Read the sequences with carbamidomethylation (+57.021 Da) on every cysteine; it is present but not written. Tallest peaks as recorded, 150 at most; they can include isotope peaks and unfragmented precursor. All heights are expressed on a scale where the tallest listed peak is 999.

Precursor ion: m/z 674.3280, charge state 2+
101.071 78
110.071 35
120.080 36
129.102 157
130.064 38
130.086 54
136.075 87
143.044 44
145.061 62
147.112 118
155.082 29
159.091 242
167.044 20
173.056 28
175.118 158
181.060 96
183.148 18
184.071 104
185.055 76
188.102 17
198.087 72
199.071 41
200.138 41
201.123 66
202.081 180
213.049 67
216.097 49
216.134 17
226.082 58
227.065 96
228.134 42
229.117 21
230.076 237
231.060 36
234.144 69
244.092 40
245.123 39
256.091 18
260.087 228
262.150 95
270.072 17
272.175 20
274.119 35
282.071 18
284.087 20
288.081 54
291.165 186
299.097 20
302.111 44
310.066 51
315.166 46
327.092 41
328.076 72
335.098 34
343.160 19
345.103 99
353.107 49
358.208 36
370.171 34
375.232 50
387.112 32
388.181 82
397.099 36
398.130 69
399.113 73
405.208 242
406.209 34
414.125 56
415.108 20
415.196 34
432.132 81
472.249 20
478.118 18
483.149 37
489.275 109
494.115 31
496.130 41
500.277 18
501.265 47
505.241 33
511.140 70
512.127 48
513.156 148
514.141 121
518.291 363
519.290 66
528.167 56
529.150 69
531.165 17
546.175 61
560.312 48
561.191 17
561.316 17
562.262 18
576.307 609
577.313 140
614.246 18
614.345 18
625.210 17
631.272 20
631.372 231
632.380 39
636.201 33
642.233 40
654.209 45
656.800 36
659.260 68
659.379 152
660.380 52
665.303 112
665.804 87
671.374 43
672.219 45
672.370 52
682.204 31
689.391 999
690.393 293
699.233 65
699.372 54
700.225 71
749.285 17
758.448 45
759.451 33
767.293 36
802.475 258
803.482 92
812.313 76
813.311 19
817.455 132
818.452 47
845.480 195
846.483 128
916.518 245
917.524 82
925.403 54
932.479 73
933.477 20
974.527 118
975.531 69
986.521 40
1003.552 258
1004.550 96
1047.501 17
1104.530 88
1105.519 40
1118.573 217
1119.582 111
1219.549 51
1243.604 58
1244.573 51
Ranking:
* NDDSNILSNLSR (confident, 99%)
Elemental formula: C53H90N18O23
Calculated mass: 1346.6426 Da
Bond coverage: 10 of 11
Order not fixed by the main ion series: N1-D2
Peak labels: y1 = 175.118, int. NI-CO = 200.138, int. LS = 201.123, a2 = 202.081, b2-NH3 = 213.049, int. NI = 228.134, b2 = 230.076, int. DD = 231.060, y2-NH3 = 245.123, y2 = 262.150, int. SNI = 315.166, b3-H2O = 327.092, b3-NH3 = 328.076, b3 = 345.103, y3-NH3 = 358.208, y3 = 375.232, b4-H2O = 414.125, b4-NH3 = 415.108, b4 = 432.132, y4-NH3 = 472.249, y4 = 489.275, b5-H2O = 528.167, b5-NH3 = 529.150, b5 = 546.175, y5 = 576.307, y5 M+1 = 577.313, b6-NH3 = 642.233, b6 = 659.260, y6-H2O = 671.374, y6-NH3 = 672.370, y6 = 689.391, y6 M+1 = 690.393, y7 = 802.475, y7 M+1 = 803.482, y8 = 916.518, y8 M+1 = 917.524, y9-NH3 = 986.521, y9 = 1003.552, y9 M+1 = 1004.550, y10 = 1118.573, y10 M+1 = 1119.582

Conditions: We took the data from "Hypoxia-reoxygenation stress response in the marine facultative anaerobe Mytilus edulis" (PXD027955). The sample derives from Mytilus edulis. Conditions of this sample: material: digestive gland mitochondria; extract: phosphoprotein enrichment; treatment: hypoxia-reoxygenation (10 min anoxia, 15 min reoxygenation). The sample was digested using trypsin. Data were collected on Q Exactive.